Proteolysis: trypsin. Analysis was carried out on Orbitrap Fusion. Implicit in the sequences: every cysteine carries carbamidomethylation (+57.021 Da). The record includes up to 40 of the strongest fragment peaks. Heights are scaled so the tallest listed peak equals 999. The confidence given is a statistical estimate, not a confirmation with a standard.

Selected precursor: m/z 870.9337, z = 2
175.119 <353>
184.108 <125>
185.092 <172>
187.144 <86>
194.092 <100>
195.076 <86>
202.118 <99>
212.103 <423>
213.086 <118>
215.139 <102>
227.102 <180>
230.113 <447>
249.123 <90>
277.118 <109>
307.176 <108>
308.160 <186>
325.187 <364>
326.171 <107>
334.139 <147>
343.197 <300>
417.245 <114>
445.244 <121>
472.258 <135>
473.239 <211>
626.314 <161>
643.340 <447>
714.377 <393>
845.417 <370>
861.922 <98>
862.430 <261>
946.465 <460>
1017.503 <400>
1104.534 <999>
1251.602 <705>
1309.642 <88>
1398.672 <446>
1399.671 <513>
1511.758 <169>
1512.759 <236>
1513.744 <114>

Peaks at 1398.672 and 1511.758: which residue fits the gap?
The spacing comes out at 113.086. That corresponds to leucine or isoleucine (L/I), residue mass 113.084.

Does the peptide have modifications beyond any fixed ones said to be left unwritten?
No modification to report.

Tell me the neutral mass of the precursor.
It comes to 1739.853 Da, via (m/z − 1.00728) × 2.

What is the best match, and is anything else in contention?
QTLFFSATMAPEIER (prob. 0.99)

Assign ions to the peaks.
{"y1+": 175.12, "internal TL-CO": 187.14, "a2+": 202.12, "b2-H2O+": 212.10, "b2-NH3+": 213.09, "internal TL": 215.14, "internal PE": 227.10, "b2+": 230.11, "b3-H2O+": 325.19, "b3-NH3+": 326.17, "b3+": 343.20, "y3+": 417.25, "b4-H2O+": 472.26, "b4-NH3+": 473.24, "y5+": 643.34, "y6+": 714.38, "y7+": 845.42, "precursor-H2O++": 861.92, "y8+": 946.47, "y9+": 1017.50, "y10+": 1104.53, "y11+": 1251.60, "y12+": 1398.67, "y12+ iso1": 1399.67, "y13+": 1511.76, "y13+ iso1": 1512.76}

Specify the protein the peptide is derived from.
DEAD-box ATP-dependent RNA helicase RhpA (rhlE, Q5LTH1, Ruegeria pomeroyi), residues 180 to 194.

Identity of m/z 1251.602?
That's y11+ at m/z 1251.602, in other words the last 11 residues (FSATMAPEIER), charge 1+.

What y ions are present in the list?
y1, y3, y5, y6, y7, y8, y9, y10, y11, y12 and y13.